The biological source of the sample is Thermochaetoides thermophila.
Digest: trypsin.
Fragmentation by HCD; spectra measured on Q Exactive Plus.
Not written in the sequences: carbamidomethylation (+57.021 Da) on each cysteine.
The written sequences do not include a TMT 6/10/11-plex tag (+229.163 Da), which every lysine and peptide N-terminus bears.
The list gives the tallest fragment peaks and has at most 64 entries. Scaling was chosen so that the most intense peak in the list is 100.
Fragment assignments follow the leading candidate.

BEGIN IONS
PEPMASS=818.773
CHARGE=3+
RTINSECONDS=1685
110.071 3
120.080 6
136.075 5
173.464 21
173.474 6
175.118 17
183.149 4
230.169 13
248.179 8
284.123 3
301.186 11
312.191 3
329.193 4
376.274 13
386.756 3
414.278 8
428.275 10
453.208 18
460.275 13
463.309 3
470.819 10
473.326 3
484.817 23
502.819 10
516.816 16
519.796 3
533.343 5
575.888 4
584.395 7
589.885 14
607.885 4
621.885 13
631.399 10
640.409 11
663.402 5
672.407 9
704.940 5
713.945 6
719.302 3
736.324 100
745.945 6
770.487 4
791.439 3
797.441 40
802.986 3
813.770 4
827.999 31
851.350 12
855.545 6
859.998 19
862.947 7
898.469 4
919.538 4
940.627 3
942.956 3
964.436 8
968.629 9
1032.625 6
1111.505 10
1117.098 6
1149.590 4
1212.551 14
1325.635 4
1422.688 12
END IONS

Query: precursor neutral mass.
The neutral mass is 2453.297 Da, from (m/z − 1.00728) × 3.

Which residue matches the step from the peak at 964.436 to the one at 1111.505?
Peak-to-peak difference 147.069; matches phenylalanine (F), residue mass 147.068.

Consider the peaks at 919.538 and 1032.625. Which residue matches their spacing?
For a gap of 113.087, the match is leucine or isoleucine (L/I), with residue mass 113.084.

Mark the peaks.
y_1 +R: 175.118
y_3 +YD: 453.208
y_6 +PAD: 736.324
y_7 +D: 851.350
y_8 +I: 964.436
y_9 +F: 1111.505
y_10 +T: 1212.551
y_11 +L: 1325.635
y_12 +P: 1422.688
b_3++ +KQG: 386.756
b_4 +M[Oxidation]: 919.538
b_4++: 460.275
b_5 +L: 1032.625
b_5++: 516.816
b_7++ +PL: 621.885
b_8++ +T: 672.407
b_9++ +F: 745.945
b_11++ +ID: 859.998
y_6-NH3: 719.302
b_4-CH4SO: 855.545
b_5-CH4SO: 968.629
b_8-H2O++: 663.402
p-CH4SO+++: 797.441
internal DPA: 284.123
internal PLT: 312.191
imm F: 120.080
imm Y: 136.075
intact tag: 230.169

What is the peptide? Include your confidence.
KQGM[Oxidation]LPLTFIDPADYDR
Chance of being right: 99%

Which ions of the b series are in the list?
b3, b4, b5, b7, b8, b9 and b11.

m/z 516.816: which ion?
The peak at m/z 516.816 is assigned to b_5++, which represents the first 5 residues (KQGML), charge 2+.

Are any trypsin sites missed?
The sequence shows 1: after K1.

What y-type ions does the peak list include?
y1, y3, y6, y7, y8, y9, y10, y11 and y12.